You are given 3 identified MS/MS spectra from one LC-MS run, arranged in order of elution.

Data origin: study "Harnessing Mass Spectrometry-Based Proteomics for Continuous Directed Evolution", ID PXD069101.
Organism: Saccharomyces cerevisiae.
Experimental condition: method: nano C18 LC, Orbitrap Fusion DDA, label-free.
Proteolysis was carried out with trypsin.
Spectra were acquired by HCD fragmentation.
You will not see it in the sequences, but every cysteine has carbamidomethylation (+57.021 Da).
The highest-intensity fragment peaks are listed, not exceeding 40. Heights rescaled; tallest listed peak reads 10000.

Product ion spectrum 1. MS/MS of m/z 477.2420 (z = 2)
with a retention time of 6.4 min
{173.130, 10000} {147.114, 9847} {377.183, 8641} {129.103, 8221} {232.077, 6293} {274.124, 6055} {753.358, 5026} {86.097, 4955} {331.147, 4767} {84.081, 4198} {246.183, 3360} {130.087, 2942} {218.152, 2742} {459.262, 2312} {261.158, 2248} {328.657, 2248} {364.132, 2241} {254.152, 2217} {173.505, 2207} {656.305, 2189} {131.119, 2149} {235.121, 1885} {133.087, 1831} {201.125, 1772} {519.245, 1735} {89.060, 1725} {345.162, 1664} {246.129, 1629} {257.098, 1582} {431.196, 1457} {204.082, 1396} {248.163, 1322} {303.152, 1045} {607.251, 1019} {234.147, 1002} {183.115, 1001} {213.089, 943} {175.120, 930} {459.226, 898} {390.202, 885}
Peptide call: TVPHENEK (99%)
Precursor error: +8.4 ppm
Labelled peaks: 173.130: a2; 147.114: y1; 377.183: y6(2+); 129.103: y1-18; 753.358: y6; 84.081: imm K-17; 130.087: y1-17; 328.657: y5(2+); 656.305: y5; 235.121: internal-PH; 201.125: b2; 519.245: y4; 607.251: internal-PHENE; 183.115: b2-18; 390.202: y3

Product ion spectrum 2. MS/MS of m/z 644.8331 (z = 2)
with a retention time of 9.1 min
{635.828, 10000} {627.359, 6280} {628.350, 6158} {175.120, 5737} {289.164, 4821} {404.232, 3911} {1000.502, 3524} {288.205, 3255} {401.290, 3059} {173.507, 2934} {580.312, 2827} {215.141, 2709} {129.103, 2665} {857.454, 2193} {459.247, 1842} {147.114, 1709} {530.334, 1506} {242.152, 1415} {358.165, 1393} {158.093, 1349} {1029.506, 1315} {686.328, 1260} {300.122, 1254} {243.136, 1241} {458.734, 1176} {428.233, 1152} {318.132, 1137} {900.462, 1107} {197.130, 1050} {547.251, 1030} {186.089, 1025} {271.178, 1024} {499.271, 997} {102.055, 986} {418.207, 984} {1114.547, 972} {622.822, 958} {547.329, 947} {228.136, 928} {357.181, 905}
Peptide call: ELETLREENR (99%)
Precursor error: +7.6 ppm
Labelled peaks: 635.828: precursor-18(2+); 175.120: y1; 289.164: y2; 1000.502: b8; 580.312: y9(2+); 215.141: a2; 459.247: y7(2+); 158.093: y1-17; 1029.506: y8-17; 686.328: y5-17; 243.136: b2; 900.462: y7-17; 547.251: y4; 102.055: a1; 418.207: y3; 1114.547: b9

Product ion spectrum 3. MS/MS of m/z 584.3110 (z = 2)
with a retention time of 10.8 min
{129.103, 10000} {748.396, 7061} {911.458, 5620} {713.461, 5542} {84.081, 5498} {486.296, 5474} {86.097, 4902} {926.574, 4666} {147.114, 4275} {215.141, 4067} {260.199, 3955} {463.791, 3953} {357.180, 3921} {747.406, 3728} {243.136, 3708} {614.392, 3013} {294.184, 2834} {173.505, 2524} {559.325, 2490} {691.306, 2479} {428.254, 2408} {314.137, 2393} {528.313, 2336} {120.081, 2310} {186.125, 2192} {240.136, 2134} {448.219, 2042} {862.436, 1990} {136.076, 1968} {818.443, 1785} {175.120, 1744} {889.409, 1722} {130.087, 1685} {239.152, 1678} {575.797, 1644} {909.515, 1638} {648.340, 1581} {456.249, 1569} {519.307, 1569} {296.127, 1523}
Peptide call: KQYPVEEFK (99%)
Precursor error: +8.8 ppm
Labelled peaks: 129.103: y1-18; 748.396: y6; 911.458: y7; 84.081: imm K-17; 147.114: y1; 294.184: y2; 120.081: imm F; 240.136: b2-17; 136.076: imm Y; 130.087: y1-17; 239.152: b2-18; 575.797: precursor-17(2+)